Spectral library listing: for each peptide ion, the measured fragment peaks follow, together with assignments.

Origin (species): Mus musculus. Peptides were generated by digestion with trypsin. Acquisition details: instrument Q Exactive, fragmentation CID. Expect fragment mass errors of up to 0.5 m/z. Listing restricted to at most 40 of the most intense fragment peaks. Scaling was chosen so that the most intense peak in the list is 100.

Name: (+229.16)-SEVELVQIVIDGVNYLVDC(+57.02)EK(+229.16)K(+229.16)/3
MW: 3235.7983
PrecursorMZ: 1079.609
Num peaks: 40
511.9 32 y4 2+
564.5 15 b8 2+
674.4 34 b4
675.5 13 b4 isotope
787.4 47 b5
788.5 19 b5 isotope
813.9 10
814.6 11
886.5 42 b6
887.5 13 b6 isotope
892.2 100 y11 2+
893.0 20
944.7 14 b15 2+
949.7 19 y12 2+
1006.0 13 y13 2+
1014.6 46 b7
1015.7 29 b7 isotope
1022.7 23 y4
1112.3 12 y15 2+
1127.6 32 b8
1128.7 17 b8 isotope
1137.6 30 y5
1138.7 21 y5 isotope
1167.5 13
1176.4 15 y16 2+
1177.4 11
1226.6 32 b9
1227.7 16 b9 isotope
1236.7 23 y6
1237.7 17 y6 isotope
1282.9 11
1349.9 19 y7
1350.9 13 y7 isotope
1454.8 27 b11
1455.9 16 b11 isotope
1540.1 17
1541.2 25
1542.0 17
1627.0 19 y9
1627.9 14 y9 isotope
P(correct): 0.99